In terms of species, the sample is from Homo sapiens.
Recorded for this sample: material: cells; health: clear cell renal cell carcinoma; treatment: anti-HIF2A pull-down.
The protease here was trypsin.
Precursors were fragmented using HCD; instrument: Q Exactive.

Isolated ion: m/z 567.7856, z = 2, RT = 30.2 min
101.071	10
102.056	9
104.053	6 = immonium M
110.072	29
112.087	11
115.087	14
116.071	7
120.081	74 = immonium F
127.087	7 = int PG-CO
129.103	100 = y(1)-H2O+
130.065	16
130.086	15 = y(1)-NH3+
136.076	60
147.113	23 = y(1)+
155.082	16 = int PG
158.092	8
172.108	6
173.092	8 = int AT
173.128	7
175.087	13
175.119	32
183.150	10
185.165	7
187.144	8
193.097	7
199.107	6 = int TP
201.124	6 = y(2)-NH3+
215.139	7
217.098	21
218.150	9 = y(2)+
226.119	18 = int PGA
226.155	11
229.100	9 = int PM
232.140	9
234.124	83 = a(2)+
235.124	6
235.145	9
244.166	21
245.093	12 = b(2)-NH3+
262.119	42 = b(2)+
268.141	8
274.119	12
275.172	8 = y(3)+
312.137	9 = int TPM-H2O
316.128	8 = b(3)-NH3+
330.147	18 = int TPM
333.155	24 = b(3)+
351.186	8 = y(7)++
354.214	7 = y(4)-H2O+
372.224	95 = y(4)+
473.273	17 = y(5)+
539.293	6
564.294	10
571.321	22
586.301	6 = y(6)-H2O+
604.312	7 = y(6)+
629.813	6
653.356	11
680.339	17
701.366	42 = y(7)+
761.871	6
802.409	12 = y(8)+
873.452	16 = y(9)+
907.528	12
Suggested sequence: NFATPMTPGAK - 0.99
Modifications: none
Formula: C50H79N13O15S
Monoisotopic mass: 1133.5539 Da
Precursor error: +2.4 ppm
Intensity explained: 61%
Taxon: Homo sapiens
Peptide ends: one end was not made by the enzyme